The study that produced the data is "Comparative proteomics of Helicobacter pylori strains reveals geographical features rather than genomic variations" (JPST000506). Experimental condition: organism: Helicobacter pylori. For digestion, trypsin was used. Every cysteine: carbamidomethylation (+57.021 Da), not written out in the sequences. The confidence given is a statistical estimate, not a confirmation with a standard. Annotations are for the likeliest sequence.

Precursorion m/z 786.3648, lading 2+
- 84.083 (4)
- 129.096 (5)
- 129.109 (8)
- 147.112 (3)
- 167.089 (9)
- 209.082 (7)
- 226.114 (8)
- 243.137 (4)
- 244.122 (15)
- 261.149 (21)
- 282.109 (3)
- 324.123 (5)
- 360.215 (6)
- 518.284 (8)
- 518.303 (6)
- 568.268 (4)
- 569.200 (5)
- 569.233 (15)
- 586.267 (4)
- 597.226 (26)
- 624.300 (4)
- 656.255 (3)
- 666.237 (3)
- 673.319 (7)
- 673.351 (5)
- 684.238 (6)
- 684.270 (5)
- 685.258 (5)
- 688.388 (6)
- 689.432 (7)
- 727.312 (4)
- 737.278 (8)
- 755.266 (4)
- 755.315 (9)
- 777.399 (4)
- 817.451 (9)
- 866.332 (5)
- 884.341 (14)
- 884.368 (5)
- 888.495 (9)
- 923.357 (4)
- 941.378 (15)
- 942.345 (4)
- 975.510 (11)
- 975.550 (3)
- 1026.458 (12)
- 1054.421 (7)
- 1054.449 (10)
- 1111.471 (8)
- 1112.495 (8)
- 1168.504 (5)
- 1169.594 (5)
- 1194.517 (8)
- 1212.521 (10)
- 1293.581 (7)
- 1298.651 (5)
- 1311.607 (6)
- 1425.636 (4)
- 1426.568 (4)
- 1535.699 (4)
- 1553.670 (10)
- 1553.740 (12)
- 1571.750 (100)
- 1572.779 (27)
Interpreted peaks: 147.112 is y1 +K, 518.284 is y5, 688.388 is y7 +GL, 817.451 is y8 +E, 884.341 is b8, 941.378 is b9 +G, 1054.449 is b10 +L, 1111.471 is b11 +G, 1212.521 is b12 +T, 1311.607 is b13 +V, 1425.636 is b14 +N, 737.278 is b7-H2O, 866.332 is b8-H2O, 923.357 is b9-H2O, 1194.517 is b12-H2O, 1293.581 is b13-H2O, 1026.458 is a10
Top candidate: NGEEHSTEGLGTVNK, 99%
Calculated monoisotopic mass: 1570.7223 Da | Mass error: -4.6 ppm | Explained intensity: 24% | Cleavages seen: 8 of 14 | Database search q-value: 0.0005 | Measured neutral mass: 1570.715 Da | Order taken from the database: N1-T7